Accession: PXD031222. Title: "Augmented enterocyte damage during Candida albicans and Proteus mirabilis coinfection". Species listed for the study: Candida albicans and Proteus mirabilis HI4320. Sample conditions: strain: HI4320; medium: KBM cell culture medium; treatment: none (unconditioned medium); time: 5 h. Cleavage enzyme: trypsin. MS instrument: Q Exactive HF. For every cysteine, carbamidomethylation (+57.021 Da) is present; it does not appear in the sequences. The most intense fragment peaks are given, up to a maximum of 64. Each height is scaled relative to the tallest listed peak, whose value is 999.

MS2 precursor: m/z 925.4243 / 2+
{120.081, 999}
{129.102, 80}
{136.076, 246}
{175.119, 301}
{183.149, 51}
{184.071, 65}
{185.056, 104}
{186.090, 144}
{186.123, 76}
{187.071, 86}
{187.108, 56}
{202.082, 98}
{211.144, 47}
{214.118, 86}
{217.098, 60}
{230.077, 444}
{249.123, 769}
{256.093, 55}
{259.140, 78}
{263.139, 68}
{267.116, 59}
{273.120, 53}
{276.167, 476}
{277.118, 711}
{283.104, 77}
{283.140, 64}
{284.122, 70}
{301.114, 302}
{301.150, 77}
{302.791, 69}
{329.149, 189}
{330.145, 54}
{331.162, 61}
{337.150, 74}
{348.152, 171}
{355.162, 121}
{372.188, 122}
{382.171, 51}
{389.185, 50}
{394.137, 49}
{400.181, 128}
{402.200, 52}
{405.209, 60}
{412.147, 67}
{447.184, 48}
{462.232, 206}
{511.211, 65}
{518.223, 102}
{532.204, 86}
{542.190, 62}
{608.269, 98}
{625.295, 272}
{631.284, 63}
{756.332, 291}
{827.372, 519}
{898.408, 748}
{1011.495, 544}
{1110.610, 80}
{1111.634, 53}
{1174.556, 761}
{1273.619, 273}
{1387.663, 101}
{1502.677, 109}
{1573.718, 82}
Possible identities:
1. FEAN[Deamidated]NVYLAAMYGETR, probability 90%
2. FEANN[Deamidated]VYLAAMYGETR, probability 10%
The peaks do not settle the modification site.
Molecular formula: C82H120N20O27S | Monoisotopic mass: 1848.8353 Da | Error: -0.6 ppm | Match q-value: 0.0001 | Precursor neutral mass: 1848.834 Da | Residues the ladder does not order: F1-E2
Peak labels (best match):
120.081  imm F
136.076  imm Y
175.119  y1
186.123  internal-NV-CO
187.071  internal-AN[Deamidated]
202.082  internal-N[Deamidated]N-CO
214.118  internal-NV
230.077  internal-N[Deamidated]N
249.123  a2
259.140  y2-NH3
263.139  internal-VY
276.167  y2
277.118  b2
301.114  internal-AN[Deamidated]N
330.145  b3-H2O
348.152  b3
400.181  internal-AN[Deamidated]NV
405.209  y3
462.232  y4
608.269  y5-NH3
625.295  y5
756.332  y6
827.372  y7
898.408  y8
1011.495  y9
1174.556  y10
1273.619  y11
1387.663  y12
1502.677  y13
1573.718  y14